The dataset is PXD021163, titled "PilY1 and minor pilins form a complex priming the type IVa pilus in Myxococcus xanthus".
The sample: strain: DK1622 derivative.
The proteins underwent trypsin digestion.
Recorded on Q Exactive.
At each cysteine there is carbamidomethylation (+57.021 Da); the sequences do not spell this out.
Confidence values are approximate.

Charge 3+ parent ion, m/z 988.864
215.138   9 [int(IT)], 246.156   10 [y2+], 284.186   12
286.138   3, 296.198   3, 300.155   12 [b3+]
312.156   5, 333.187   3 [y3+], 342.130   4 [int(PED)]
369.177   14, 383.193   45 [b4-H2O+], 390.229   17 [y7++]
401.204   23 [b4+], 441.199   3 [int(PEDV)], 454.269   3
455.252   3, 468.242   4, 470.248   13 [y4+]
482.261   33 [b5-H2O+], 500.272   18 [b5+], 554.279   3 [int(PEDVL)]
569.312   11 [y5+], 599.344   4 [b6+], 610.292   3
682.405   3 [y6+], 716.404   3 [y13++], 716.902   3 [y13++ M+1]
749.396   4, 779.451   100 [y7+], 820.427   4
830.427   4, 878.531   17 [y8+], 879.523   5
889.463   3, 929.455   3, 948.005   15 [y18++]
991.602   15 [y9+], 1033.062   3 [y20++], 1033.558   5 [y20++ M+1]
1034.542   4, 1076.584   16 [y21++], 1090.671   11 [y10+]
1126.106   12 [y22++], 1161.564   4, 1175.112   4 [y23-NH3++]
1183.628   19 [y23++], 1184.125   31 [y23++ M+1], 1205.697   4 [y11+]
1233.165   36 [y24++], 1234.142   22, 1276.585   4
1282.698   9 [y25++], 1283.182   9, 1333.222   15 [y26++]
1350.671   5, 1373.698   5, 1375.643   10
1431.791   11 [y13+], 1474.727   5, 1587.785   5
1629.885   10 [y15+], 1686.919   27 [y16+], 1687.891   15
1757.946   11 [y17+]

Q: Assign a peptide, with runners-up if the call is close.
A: ADITVVDVSGLHAGPTPEDVLVPLVHSAR - 0.99

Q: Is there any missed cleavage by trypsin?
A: Missed cleavages: none.